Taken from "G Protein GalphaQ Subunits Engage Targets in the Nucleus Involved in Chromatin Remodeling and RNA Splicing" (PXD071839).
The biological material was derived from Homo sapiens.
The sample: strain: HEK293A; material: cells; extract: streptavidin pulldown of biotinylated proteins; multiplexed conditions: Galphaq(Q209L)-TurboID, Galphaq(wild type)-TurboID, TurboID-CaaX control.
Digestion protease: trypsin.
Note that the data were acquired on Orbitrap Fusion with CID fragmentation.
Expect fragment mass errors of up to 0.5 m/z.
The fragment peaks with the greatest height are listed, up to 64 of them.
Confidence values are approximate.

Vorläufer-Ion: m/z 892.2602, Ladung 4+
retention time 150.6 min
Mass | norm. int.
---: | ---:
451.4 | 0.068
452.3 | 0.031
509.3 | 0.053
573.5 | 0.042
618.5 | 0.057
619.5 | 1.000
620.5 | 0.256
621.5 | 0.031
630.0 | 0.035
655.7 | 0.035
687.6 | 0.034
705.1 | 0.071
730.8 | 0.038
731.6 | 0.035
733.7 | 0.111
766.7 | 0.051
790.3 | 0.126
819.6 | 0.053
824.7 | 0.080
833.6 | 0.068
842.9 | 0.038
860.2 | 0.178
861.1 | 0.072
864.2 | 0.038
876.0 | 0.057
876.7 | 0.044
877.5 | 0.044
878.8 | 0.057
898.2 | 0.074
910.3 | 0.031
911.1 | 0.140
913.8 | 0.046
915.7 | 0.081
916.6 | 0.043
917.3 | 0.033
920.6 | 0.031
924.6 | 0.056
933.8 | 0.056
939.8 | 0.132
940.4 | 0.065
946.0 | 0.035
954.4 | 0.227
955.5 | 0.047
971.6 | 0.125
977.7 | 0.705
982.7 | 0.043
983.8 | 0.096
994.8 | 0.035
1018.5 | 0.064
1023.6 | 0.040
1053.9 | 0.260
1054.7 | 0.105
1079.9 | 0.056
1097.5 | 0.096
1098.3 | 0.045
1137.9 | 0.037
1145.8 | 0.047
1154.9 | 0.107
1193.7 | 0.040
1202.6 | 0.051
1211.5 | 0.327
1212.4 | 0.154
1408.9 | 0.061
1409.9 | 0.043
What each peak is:
451.4: y1
619.5: y3
819.6: y5
977.7: y7
915.7: y16^2
994.8: y18^2
1079.9: y20^2
876.7: b5
1137.9: b7
1408.9: b10
733.7: b11^2
790.3: b12^2
954.4: b16^2
1053.9: b18^2
1097.5: b19^2
1154.9: b20^2
1211.5: b21^2
620.5: y3 isotope
1409.9: b10 isotope
Possible identities:
- [+304.2071]-FLVVLNFGDVGLSAGLQASDLPASASLPAK[+304.2071] [firm]
Chemical formula: C151[13C]14H267N35[15N]4O47
Precursor error: +1.8 ppm
Explained intensity: 57%
Backbone bonds with an ion: 15 of 29
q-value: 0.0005
Source protein: Amino acid transporter heavy chain SLC3A2 (SLC3A2, P08195)
Species: Homo sapiens
Order taken from the database: F1-L5, N6-F7, G8-V10, S13-A14, G15-L16, Q17-A18, P22-A23, S24-A25, S26-L27, P28-A29